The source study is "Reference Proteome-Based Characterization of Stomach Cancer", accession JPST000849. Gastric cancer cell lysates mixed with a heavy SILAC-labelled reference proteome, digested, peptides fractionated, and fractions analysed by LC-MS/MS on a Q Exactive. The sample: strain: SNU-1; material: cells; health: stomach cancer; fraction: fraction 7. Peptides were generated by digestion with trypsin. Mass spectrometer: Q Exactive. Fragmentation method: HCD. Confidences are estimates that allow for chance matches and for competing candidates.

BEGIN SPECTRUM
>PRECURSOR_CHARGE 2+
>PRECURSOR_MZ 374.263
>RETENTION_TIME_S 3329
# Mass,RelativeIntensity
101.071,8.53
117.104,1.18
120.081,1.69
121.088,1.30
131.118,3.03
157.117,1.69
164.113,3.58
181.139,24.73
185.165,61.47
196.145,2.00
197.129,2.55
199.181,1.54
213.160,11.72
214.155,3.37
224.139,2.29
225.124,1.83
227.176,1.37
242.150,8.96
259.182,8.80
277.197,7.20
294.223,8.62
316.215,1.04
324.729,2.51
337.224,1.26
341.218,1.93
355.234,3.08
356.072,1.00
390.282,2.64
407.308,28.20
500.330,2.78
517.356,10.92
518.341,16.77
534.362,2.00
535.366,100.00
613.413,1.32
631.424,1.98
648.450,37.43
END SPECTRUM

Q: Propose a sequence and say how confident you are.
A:
#1 VLAGILR(+6) [0.95]

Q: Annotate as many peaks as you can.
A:
| m/z | ion |
|---|---|
| 164.113 | y1-NH3 |
| 181.139 | y1 |
| 185.165 | a2 |
| 199.181 | int. IL-CO |
| 213.160 | b2 |
| 227.176 | int. IL |
| 242.150 | int. LAG |
| 277.197 | y2-NH3 |
| 294.223 | y2 |
| 316.215 | y6-NH3(2+) |
| 324.729 | y6(2+) |
| 341.218 | b4 |
| 355.234 | int. LAGI |
| 390.282 | y3-NH3 |
| 407.308 | y3 |
| 518.341 | y5-NH3 |
| 535.366 | y5 |
| 631.424 | y6-NH3 |
| 648.450 | y6 |